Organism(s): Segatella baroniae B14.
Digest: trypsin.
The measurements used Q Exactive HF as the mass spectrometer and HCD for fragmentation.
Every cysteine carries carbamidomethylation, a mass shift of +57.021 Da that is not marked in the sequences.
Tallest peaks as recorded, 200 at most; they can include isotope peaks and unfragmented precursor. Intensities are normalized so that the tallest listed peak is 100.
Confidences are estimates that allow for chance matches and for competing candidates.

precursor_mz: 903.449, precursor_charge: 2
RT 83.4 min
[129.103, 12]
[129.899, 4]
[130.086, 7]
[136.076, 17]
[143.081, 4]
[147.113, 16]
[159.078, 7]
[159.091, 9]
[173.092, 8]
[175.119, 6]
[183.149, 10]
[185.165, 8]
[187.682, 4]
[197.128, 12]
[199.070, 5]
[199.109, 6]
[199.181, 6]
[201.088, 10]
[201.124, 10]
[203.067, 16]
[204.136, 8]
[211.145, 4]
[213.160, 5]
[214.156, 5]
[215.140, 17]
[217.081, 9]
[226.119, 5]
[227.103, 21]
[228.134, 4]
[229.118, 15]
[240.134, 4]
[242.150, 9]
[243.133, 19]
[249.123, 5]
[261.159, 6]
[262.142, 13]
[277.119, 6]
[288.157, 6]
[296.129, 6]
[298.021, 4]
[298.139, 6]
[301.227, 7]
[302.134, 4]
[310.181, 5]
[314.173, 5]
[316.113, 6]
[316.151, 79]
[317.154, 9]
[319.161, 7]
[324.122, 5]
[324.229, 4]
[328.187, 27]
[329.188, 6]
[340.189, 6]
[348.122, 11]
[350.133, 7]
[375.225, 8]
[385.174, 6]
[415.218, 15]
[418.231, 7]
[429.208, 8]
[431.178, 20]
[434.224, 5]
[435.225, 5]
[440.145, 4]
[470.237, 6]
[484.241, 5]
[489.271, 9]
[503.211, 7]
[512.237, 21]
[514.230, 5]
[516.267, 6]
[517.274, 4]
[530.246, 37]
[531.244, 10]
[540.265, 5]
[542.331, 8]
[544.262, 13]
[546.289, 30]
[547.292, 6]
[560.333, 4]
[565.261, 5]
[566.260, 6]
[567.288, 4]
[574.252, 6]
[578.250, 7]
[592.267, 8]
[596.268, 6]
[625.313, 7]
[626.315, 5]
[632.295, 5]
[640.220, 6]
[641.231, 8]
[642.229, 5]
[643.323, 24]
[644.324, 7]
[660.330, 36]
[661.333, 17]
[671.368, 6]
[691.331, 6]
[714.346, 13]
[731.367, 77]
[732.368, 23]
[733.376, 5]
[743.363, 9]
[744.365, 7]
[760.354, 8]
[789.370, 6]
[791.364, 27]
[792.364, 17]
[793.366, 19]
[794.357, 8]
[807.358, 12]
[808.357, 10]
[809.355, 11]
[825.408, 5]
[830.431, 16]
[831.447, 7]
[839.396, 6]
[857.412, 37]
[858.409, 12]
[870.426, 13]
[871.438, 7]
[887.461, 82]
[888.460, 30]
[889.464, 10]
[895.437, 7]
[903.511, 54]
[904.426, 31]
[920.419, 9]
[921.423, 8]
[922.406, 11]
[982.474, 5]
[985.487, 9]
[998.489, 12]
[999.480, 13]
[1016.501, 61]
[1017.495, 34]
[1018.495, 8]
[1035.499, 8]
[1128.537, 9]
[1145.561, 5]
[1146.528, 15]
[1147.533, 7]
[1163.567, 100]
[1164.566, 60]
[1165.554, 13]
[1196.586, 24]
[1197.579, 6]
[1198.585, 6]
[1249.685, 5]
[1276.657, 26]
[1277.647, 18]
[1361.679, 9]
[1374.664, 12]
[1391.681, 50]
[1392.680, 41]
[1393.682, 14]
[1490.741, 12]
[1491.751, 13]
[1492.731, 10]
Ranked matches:
- SDIVDLFEGVANGNLDK	99%
Modifications: none
Molecular formula: C78H124N20O29
Calculated monoisotopic mass: 1804.8843 Da
Intensity explained: 55%
Bonds covered: 15 of 16
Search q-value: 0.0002
Source protein: Phosphoribosylamine--glycine ligase (purD, D8DT95)
Species: Segatella baroniae
Measured neutral mass: 1804.883 Da
Order not shown by the fragments: S1-D2
What each peak is: 129.103 y1-H2O, 130.086 y1-NH3, 147.113 y1, 185.165 IV-CO internal, 201.124 DI-CO internal, 203.067 b2, 213.160 IV internal, 228.134 NL internal, 229.118 DI internal, 249.123 FE-CO internal, 261.159 LF internal, 262.142 y2, 277.119 FE internal, 288.157 a3, 298.139 b3-H2O, 316.151 b3, 317.154 b3 M+1, 328.187 DIV internal, 329.188 DIV internal M+1, 375.225 y3, 415.218 b4, 489.271 y4, 512.237 b5-H2O, 530.246 b5, 546.289 y5, 547.292 y5 M+1, 625.313 b6-H2O, 626.315 b6-H2O M+1, 643.323 b6, 644.324 b6 M+1, 660.330 y6, 661.333 y6 M+1, 714.346 y7-NH3, 731.367 y7, 732.368 y7 M+1, 733.376 y7 M+2, 830.431 y8, 870.426 y9-NH3, 887.461 y9, 888.460 y9 M+1, 889.464 y9 M+2, 998.489 y10-H2O, 999.480 y10-NH3, 1016.501 y10, 1145.561 y11-H2O, 1146.528 y11-NH3, 1147.533 y11-NH3 M+1, 1163.567 y11, 1164.566 y11 M+1, 1276.657 y12, 1374.664 y13-NH3, 1391.681 y13, 1392.680 y13 M+1, 1393.682 y13 M+2, 1490.741 y14, 1491.751 y14 M+1